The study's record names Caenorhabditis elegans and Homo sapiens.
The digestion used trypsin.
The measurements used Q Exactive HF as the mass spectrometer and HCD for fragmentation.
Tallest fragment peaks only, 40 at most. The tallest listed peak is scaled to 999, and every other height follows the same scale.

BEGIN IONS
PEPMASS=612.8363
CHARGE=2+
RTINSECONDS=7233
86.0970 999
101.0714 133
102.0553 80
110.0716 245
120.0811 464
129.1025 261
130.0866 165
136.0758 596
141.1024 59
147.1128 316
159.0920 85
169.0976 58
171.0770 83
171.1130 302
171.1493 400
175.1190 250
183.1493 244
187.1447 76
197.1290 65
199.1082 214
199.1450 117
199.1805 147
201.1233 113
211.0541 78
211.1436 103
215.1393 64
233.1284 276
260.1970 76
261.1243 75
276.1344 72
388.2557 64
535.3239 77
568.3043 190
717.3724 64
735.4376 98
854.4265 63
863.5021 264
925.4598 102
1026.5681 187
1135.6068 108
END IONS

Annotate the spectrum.
  147.11 y1
  260.20 y2
  388.26 y3
  535.32 y4
  735.44 y6
  863.50 y8
  1026.57 y9
  199.11 b2
  129.10 y1-H2O
  130.09 y1-NH3
  171.11 a2
  201.12 SL internal
  233.13 PY-CO internal
  261.12 PY internal
  276.13 FQ internal
  86.10 imm. L/I
  101.07 imm. Q
  120.08 imm. F
  136.08 imm. Y

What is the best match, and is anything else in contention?
TPYGASLFQLK - 99%